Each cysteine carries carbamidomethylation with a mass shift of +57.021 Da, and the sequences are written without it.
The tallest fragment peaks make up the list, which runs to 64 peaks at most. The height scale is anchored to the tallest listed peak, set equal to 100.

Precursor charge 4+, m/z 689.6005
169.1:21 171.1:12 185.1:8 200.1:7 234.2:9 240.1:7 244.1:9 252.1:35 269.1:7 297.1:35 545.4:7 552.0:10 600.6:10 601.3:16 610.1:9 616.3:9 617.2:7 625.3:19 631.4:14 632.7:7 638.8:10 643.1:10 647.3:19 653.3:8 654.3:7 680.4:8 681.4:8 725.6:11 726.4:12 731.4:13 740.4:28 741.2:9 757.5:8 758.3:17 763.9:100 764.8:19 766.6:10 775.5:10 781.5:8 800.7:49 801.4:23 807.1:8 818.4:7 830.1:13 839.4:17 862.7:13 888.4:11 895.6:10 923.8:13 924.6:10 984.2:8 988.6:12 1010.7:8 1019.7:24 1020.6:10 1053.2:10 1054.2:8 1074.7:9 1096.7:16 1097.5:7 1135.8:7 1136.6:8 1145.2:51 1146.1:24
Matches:
* VAPAQPSEEGPGR(+10)K(+8)DENK(+8)VDGMNAPK(+8) (99%)
Modified residues: a heavy SILAC label on R13, a heavy SILAC label on K14, a heavy SILAC label on K18 and a heavy SILAC label on K26
Elemental formula: C89[13C]24H185N25[15N]10O41S
Monoisotopic mass: 2754.3697 Da
Error: +1.2 ppm
Protein: Eukaryotic translation initiation factor 4B (EIF4B, P23588)
Residues: 512-537
Species: Homo sapiens
Residues whose order the peaks leave open: V1-A2, P3-Q5, E9-G10, P11-G12, R13-E16, N17-K18, G21-A24, P25-K26
Ions assigned: 171.1 b(2); 234.2 y(2)-H2O or b(5)^2; 240.1 a(3); 252.1 y(2); 545.4 y(10)^2; 625.3 y(6); 731.4 y(20)^3; 740.4 y(7); 741.2 y(7)+i; 763.9 y(21)^3; 800.7 y(22)-H2O^3; 818.4 y(14)^2; 839.4 y(8); 862.7 y(24)^3; 895.6 y(16)^2; 988.6 y(18)^2; 1053.2 y(19)^2; 1096.7 y(20)^2; 1145.2 y(21)^2

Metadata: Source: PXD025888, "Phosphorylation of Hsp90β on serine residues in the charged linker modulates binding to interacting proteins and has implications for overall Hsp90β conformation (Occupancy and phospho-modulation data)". The sample derives from Homo sapiens. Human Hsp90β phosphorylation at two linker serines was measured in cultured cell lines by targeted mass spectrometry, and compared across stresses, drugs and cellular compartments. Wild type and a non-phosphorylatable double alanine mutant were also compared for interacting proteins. Data acquired on Orbitrap Fusion. Fragment tolerance: 0.5 m/z.